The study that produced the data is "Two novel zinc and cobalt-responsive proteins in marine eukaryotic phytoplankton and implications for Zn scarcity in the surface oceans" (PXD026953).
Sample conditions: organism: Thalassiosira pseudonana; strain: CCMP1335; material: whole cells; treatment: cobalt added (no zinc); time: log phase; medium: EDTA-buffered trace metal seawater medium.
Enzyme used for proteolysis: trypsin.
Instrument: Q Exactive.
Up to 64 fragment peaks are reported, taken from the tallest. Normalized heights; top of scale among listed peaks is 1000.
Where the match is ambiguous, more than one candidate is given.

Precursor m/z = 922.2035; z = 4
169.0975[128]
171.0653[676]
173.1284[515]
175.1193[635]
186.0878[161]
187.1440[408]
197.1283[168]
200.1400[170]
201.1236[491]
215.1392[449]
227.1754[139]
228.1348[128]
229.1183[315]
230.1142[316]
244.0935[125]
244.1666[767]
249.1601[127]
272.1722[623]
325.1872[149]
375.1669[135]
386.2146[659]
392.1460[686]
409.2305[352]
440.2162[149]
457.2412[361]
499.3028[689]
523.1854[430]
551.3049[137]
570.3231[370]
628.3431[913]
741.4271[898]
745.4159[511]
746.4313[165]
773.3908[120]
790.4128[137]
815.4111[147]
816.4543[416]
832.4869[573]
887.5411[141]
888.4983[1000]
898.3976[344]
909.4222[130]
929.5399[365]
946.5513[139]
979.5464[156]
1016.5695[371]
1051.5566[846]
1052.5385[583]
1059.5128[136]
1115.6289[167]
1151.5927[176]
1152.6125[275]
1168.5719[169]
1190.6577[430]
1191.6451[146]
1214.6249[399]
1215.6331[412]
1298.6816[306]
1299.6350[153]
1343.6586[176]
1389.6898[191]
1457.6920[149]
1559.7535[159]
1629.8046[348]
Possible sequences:
  LTQNIGYQGAGTVEYLYNAATNEYYFLELNPR 0.99
Molecular formula: C168H245N41O53 | Calculated monoisotopic mass: 3684.7736 Da | Mass error: +3.1 ppm | Backbone bonds with an ion: 16 of 31 | Observed mass: 3684.785 Da | Order not shown by the fragments: L1-T2, Q3-N4, G6-Y7, Q8-A19, A20-T21
Annotated peaks: 888.4983 (y7), 628.3431 (y5), 741.4271 (y6), 1051.5566 (y8), 499.3028 (y4), 386.2146 (y3), 175.1193 (y1), 272.1722 (y2), 173.1284 (TV-CO internal), 201.1236 (TV internal), 215.1392 (b2), 1215.6331 (y9 isotope), 187.1440 (a2), 1214.6249 (y9), 570.3231 (b5), 457.2412 (b4), 1629.8046 (y13), 230.1142 (TQ internal), 229.1183 (VE internal), 1343.6586 (y10), 200.1400 (NI-CO internal), 197.1283 (b2-H2O), 186.0878 (QG internal), 325.1872 (b3-H2O), 440.2162 (b4-NH3), 1457.6920 (y11), 815.4111 (y13++), 790.4128 (b7), 228.1348 (NI internal), 244.0935 (NE internal), 773.3908 (b7-NH3)